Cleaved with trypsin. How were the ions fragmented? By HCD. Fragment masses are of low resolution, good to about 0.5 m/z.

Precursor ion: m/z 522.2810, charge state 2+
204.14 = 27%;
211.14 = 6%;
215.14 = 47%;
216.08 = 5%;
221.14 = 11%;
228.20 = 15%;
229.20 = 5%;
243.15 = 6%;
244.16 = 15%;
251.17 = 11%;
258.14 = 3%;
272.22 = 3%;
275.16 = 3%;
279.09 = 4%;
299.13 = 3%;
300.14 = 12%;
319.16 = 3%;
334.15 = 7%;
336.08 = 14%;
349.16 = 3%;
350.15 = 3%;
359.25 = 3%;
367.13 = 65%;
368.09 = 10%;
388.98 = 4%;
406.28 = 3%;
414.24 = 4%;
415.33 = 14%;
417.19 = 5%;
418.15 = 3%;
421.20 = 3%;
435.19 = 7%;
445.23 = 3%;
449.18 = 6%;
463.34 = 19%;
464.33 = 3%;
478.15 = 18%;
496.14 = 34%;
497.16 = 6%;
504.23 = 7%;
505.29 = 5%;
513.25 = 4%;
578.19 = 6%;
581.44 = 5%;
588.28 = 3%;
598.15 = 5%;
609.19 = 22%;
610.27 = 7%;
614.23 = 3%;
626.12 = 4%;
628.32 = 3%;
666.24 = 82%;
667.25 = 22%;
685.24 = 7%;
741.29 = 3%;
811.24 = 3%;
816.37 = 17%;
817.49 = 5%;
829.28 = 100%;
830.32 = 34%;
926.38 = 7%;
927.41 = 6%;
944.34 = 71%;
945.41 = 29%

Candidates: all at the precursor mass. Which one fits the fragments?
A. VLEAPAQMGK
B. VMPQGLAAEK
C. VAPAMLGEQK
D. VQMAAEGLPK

D fits best.

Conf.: 99%
Fragment ions: {"b2-17": 211.14, "b2": 228.20, "y2": 244.16, "b3": 359.25, "y4": 414.24, "y6": 614.23, "y7": 685.24, "y8": 816.37, "y8 isotope": 817.49, "y9-18": 926.38, "y9": 944.34, "y9 isotope": 945.41}